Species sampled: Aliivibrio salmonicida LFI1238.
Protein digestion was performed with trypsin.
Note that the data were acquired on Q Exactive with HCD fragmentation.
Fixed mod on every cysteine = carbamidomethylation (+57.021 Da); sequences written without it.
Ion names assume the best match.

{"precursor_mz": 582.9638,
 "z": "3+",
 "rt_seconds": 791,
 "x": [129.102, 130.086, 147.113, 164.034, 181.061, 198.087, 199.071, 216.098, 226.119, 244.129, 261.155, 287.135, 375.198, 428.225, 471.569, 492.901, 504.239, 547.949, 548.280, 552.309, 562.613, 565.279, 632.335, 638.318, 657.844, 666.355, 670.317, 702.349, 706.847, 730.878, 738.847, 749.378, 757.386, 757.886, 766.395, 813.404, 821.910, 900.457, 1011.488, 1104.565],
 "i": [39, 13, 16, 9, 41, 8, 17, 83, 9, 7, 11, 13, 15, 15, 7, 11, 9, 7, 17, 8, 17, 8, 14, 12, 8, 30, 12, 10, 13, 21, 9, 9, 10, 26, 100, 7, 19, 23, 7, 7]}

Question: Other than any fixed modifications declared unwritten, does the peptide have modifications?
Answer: The answer is no.

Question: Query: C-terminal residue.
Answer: That is lysine (K).

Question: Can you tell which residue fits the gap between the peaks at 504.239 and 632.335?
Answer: The residue matching the gap of 128.096 is lysine (K), residue mass 128.095.

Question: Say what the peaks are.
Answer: 147.113 is y1 +K, 261.155 is y2 +N, 375.198 is y3 +N, 504.239 is y4 +E, 632.335 is y5 +K, 1104.565 is y9, 666.355 is y11(2+) +AR, 730.878 is y12(2+) +E, 766.395 is y13(2+) +A, 216.098 is b2 +SQ, 287.135 is b3 +A, 129.102 is y1-H2O, 130.086 is y1-NH3, 244.129 is y2-NH3, 657.844 is y11-NH3(2+), 757.386 is y13-H2O(2+), 757.886 is y13-NH3(2+), 821.910 is y14-NH3(2+), 198.087 is b2-H2O, 199.071 is b2-NH3, 428.225 is AEAR internal

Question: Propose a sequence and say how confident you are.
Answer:
#1 SQAEARPIFDKENNK, probability 99%

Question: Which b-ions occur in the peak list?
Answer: b2 and b3.